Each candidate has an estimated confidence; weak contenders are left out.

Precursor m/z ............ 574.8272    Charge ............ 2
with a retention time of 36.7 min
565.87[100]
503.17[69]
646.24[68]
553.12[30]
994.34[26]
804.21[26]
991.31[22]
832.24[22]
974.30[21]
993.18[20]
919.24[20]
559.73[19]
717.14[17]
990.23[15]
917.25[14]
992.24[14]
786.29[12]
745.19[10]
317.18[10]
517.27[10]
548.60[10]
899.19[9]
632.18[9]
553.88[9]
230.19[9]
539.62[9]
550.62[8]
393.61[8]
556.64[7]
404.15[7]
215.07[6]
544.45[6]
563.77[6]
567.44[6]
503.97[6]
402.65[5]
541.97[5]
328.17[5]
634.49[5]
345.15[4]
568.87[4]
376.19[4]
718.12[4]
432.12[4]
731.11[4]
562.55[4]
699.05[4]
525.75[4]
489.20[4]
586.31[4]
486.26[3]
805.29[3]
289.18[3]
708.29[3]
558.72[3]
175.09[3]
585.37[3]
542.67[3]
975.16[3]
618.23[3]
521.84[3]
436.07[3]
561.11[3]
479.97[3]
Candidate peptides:
  [TMT6plex]-SSLEASLGR | 0.99
Elemental formula: C45[13C]4H86N13[15N]O17; Error: -0.1 ppm; Share of listed intensity explained: 57%; Protein: Coiled-coil domain-containing protein 177 (Ccdc177, Q3UHB8); Protein positions: 531-539; Species: Mus musculus; Order taken from the database: none
Peak annotations: y1 (175.09); y3 (345.15); y4 (432.12); y5 (503.17); y6 (632.18); y7 (745.19); y8 (832.24); b1 (317.18); b2 (404.15); b3 (517.27); b4 (646.24); b5 (717.14); b6 (804.21); b7 (917.25); b8 (974.30); b5-H2O (699.05); b6-H2O (786.29); b7-H2O (899.19); a2 (376.19); a3 (489.20); p-H2O²⁺ (565.87); b5 isotope (718.12); b6 isotope (805.29); b8 isotope (975.16)

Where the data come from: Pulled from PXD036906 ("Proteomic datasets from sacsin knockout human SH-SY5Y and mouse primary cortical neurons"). The sample analysed here came from Mus musculus. Peptides were generated by digestion with trypsin. The fragmentation method was CID. MS2 resolution: low (0.5 m/z tolerance).